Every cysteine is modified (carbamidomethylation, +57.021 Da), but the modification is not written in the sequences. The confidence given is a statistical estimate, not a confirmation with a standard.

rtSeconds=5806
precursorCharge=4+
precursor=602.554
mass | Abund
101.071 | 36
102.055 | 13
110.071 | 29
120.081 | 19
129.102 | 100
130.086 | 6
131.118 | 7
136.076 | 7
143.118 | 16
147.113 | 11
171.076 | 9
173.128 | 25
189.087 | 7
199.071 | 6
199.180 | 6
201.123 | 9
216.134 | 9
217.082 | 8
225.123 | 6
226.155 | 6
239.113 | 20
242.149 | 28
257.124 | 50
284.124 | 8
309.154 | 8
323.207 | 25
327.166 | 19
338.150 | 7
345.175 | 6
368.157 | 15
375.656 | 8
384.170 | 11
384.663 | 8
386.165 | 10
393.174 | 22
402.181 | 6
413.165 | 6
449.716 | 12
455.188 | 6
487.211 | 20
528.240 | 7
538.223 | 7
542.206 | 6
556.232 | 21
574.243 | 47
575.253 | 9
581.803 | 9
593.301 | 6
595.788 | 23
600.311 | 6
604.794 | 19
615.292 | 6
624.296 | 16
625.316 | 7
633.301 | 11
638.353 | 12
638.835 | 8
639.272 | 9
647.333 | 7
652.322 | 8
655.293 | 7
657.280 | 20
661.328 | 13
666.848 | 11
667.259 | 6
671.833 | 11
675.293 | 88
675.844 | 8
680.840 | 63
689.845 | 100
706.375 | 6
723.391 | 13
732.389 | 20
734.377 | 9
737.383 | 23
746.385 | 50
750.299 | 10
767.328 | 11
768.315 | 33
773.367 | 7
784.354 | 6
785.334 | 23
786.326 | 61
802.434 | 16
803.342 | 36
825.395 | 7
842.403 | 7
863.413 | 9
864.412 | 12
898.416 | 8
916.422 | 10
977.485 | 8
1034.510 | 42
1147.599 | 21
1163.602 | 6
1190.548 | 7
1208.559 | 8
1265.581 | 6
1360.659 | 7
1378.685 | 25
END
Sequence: ESKPPKPADEEIGIIQTSTEHT
Certainty: 99%
Calculated mass: 2406.1914 Da | Cleavages seen: 12 of 21 | From protein: Microtubule-associated protein 2 (MAP2, P11137) | Protein positions: 459-480 | Species: Homo sapiens | Stretches of unproven order: E1-S2, P4-E11, H21-T22
Peak identities:
- 101.07: immonium Q
- 102.06: a1
- 110.07: immonium H
- 189.09: a2
- 199.07: b2-H2O
- 216.13: internal SK
- 217.08: b2
- 226.16: internal KP
- 239.11: y2-H2O
- 242.15: internal IQ
- 257.12: y2
- 284.12: internal PAD
- 323.21: internal KPP
- 327.17: b3-H2O
- 338.15: y6^2
- 345.18: b3
- 368.16: y3-H2O
- 386.17: y3
- 393.17: y7-H2O^2
- 402.18: y7^2
- 413.17: internal PADE
- 449.72: y8-H2O^2
- 455.19: internal STEH
- 487.21: y4
- 542.21: internal PADEE
- 556.23: y5-H2O
- 574.24: y5
- 595.79: b11-H2O^2
- 600.31: y11^2
- 604.79: b11^2
- 652.32: b12-H2O^2
- 655.29: internal PADEEI
- 657.28: y6-H2O
- 661.33: b12^2
- 675.29: y6
- 680.84: b13-H2O^2
- 689.85: b13^2
- 737.38: b14-H2O^2
- 746.39: b14^2
- 785.33: y7-H2O
- 786.33: y7-NH3
- 803.34: y7
- 898.42: y8-H2O
- 916.42: y8
- 1190.55: b11-H2O
- 1208.56: b11
- 1360.66: b13-H2O
- 1378.69: b13

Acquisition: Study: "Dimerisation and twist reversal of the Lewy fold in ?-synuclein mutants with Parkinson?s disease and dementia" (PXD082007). The sample comes from Homo sapiens. Experimental condition: material: brain; extract: sarkosyl-insoluble fraction; method: label-free LC-MS/MS, Q Exactive Plus. Proteolysis was carried out with trypsin. MS/MS fragmentation: HCD.